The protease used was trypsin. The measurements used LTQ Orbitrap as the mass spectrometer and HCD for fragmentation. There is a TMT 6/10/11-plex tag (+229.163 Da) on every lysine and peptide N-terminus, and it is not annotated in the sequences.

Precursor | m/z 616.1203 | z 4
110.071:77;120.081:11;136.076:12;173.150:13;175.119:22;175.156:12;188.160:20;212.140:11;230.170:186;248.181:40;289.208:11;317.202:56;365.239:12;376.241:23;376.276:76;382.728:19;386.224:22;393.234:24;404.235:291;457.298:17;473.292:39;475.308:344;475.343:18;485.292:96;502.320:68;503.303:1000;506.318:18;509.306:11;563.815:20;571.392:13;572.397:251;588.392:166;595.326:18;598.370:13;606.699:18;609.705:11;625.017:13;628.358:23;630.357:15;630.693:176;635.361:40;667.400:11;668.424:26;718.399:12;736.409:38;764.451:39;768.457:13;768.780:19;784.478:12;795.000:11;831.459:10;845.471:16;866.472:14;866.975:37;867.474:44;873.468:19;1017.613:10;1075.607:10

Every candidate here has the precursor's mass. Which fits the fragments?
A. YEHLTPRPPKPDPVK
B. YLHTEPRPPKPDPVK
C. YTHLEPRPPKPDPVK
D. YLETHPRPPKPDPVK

YLETHPRPPKPDPVK, choice D. The matched b and y ions number 10 for A, 11 for B, 10 for C and 14 for D.

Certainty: almost certain
Fragment matches:
  572.397 y3
  230.170 intact tag
  630.693 b12+++
  110.071 imm H
  376.276 y1
  635.361 b3
  764.451 internal-PPKPD
  736.409 b4
  668.424 y8++
  393.234 b1
  563.815 b7++
  873.468 b5
  506.318 b2
  475.343 y2
  845.471 a5
  784.478 y5
  718.399 b4-H2O
  365.239 a1
  136.076 imm Y
  795.000 y10++
  667.400 internal-PKPD
  609.705 y12+++